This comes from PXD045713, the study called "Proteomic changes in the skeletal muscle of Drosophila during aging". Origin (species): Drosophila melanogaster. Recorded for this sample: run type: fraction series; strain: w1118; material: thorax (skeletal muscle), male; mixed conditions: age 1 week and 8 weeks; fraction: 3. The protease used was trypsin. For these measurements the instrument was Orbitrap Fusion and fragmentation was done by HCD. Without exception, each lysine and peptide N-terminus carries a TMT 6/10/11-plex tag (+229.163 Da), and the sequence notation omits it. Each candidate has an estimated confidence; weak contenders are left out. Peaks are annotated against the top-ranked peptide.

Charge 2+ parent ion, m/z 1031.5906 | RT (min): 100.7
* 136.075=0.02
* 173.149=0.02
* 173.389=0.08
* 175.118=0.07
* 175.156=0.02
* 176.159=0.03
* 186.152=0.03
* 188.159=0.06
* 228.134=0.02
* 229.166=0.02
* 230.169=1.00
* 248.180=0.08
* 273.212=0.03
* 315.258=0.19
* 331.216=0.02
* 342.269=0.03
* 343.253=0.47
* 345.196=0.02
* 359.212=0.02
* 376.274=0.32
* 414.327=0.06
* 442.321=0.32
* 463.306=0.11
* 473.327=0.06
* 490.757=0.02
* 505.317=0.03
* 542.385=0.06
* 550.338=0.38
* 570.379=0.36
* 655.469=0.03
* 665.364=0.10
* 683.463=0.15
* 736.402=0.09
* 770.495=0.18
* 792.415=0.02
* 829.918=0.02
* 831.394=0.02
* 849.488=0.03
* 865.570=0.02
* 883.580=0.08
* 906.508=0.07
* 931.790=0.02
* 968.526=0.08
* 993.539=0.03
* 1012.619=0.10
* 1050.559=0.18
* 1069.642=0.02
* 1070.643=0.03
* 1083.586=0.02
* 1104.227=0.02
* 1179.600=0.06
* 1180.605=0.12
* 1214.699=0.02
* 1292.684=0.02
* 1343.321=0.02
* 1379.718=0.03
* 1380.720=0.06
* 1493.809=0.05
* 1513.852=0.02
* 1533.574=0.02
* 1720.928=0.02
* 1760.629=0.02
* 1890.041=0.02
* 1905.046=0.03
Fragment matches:
376.274 → y1
463.306 → y2
550.338 → y3
665.364 → y4
736.402 → y5
849.488 → y6
906.508 → y7
993.539 → y8
1050.559 → y9
1179.600 → y10
1292.684 → y11
1379.718 → y12
343.253 → b1
442.321 → b2
570.379 → b3
683.463 → b4
770.495 → b5
883.580 → b6
1012.619 → b7
1069.642 → b8
865.570 → b6-H2O
315.258 → a1
414.327 → a2
542.385 → a3
655.469 → a4
228.134 → int. VQ
230.169 → cleaved tag
1070.643 → b8 M+1
What it could be:
  LVQLSLEGSGLADSSK, high, 99%
Elemental formula: C84[13C]8H158N20[15N]2O30
Precursor mass error: -2.8 ppm
Matched intensity: 78%
Bond coverage: 15 of 15
Protein: E3 SUMO-protein ligase RanBP2 (Nup358, A0A0B4K7J2)
Location: 253-268